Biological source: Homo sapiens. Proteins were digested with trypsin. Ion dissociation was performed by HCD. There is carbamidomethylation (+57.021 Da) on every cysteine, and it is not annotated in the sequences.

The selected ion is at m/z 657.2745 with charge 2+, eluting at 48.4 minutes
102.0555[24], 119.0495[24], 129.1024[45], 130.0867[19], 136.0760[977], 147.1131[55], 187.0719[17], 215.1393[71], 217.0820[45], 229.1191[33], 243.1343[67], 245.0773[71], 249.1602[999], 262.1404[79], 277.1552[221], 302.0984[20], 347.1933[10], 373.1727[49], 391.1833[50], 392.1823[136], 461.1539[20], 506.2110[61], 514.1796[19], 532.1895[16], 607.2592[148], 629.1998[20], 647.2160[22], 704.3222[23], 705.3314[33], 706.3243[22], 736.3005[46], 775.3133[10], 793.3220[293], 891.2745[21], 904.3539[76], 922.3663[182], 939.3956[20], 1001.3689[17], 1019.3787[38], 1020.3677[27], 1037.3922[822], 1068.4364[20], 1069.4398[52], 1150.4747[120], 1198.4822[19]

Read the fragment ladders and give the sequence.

Converting the precursor at m/z 657.2745 (2+) to neutral mass gives 1312.534 Da.

y series read C-terminus first; origin at water plus a proton (19.018):
y1 147.1131: +128.0953 = K
y2 262.1404: +115.0273 = D
y3 391.1833: +129.0429 = E
y4 506.2110: +115.0277 = D
y5 607.2592: +101.0482 = T
y6 736.3005: +129.0413 = E
y7 793.3220: +57.0215 = G
y8 922.3663: +129.0443 = E
y9 1037.3922: +115.0259 = D
y10 1150.4747: +113.0825 = L/I
Subtracting the last y ion from MH+: 163.07 = Y

Take a proton (1.007) as the start and read the b series from the N-terminus:
b2 277.1552: +276.1479 = a gap, perhaps L/I + Y
b3 392.1823: +115.0271 = D

Spectrum assigned to YLDEGETDEDK (calc. 1312.531 Da). The ladders do not distinguish L from I.

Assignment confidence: 0.99
Marked peaks:
| m/z | ion |
|---|---|
| 102.0555 | E immonium |
| 129.1024 | y1-H2O |
| 130.0867 | y1-NH3 |
| 136.0760 | Y immonium |
| 147.1131 | y1 |
| 187.0719 | internal EG |
| 217.0820 | internal TD |
| 229.1191 | internal LD |
| 245.0773 | internal DE |
| 249.1602 | a2 |
| 262.1404 | y2 |
| 277.1552 | b2 |
| 302.0984 | internal DEG |
| 373.1727 | y3-H2O |
| 391.1833 | y3 |
| 392.1823 | b3 |
| 461.1539 | internal TDED |
| 506.2110 | y4 |
| 607.2592 | y5 |
| 736.3005 | y6 |
| 775.3133 | y7-H2O |
| 793.3220 | y7 |
| 904.3539 | y8-H2O |
| 922.3663 | y8 |
| 1019.3787 | y9-H2O |
| 1020.3677 | y9-NH3 |
| 1037.3922 | y9 |
| 1150.4747 | y10 |